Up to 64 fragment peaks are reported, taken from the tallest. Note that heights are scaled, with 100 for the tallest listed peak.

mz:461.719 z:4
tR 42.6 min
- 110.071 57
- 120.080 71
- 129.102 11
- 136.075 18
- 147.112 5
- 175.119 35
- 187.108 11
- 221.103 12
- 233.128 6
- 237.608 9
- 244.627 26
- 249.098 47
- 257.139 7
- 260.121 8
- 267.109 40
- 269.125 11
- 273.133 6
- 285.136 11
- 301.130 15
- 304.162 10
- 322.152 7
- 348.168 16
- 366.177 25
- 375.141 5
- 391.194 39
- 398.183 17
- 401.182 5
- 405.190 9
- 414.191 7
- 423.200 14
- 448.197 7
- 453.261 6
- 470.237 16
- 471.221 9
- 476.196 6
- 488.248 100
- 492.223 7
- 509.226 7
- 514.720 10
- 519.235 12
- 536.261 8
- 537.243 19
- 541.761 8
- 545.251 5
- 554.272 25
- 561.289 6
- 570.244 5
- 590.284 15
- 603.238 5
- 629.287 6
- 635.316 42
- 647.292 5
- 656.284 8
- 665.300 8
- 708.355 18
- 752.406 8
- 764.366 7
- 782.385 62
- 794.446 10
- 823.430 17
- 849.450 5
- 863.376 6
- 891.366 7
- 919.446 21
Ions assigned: 488.248 y4, 120.080 imm(F), 782.385 y6, 110.071 imm(H), 249.098 b2-H2O, 635.316 y5, 267.109 b2, 391.194 y3, 175.119 y1, 244.627 y4++, 366.177 b3, 919.446 y7, 537.243 b5, 136.075 imm(Y), 398.183 internal PYH, 348.168 b3-H2O, 470.237 y4-H2O, 590.284 y9++, 301.130 internal YH, 423.200 b4, 519.235 b5-H2O, 285.136 internal HF, 269.125 b5++, 304.162 y2, 471.221 y4-NH3, 405.190 b4-H2O, 665.300 b6, 541.761 y8++, 260.121 b5-H2O++, 448.197 internal YHF, 257.139 internal HF-CO, 273.133 internal YH-CO, 545.251 internal PYHF, 647.292 b6-H2O
Ranking:
#1 EHVGNQPYHFFPSER (0.99)
Formula: C84H114N24O24
Calculated monoisotopic mass: 1842.8438 Da
Backbone bonds with an ion: 13 of 14
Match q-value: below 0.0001

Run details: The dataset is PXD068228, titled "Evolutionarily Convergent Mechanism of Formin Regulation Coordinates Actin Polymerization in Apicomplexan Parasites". The sample was obtained from Toxoplasma gondii ME49. The sample: strain: ME49; extract: in-gel tryptic digest. The digest was prepared with trypsin. Data were collected on Orbitrap Eclipse.